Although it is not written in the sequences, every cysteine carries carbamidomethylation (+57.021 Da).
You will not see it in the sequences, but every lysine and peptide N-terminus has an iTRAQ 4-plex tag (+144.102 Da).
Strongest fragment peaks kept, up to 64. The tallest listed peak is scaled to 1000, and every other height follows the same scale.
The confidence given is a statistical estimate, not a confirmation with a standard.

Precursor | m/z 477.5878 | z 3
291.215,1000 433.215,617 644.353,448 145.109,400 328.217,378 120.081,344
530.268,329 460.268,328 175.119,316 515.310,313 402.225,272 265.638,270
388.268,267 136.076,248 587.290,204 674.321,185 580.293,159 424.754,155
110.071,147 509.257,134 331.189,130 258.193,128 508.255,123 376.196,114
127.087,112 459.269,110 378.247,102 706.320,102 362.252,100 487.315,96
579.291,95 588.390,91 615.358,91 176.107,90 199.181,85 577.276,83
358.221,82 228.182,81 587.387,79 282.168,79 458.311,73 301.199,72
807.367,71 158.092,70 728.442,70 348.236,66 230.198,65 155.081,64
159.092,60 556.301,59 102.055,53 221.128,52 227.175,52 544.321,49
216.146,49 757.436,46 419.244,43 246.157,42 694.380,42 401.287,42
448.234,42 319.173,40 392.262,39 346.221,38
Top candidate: WAIELSGPGGGSR
Confidence in the match: secure
PTMs: only the fixed ones | Molecular formula: C60[13C]3H99N18[15N]O19 | Mass error: -1.4 ppm | Cleavages seen: 11 of 12 | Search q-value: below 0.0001 | Protein match: ER membrane protein complex subunit 4 (Emc4, Q9CZX9) | Species: Mus musculus | Precursor neutral mass: 1429.742 Da | Residues the ladder does not order: G11-S12
Interpreted peaks:
102.055 imm E
145.109 intact tag
158.092 y1-NH3
159.092 imm W
175.119 y1
265.638 y6++
319.173 y3
331.189 b1
376.196 y4
402.225 b2
433.215 y5
487.315 a3
515.310 b3
530.268 y6
587.290 y7
644.353 b4
674.321 y8
757.436 b5

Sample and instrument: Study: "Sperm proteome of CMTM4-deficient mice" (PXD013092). The biological source of the sample is Mus musculus. The digest was prepared with trypsin. Spectrometer: Q Exactive.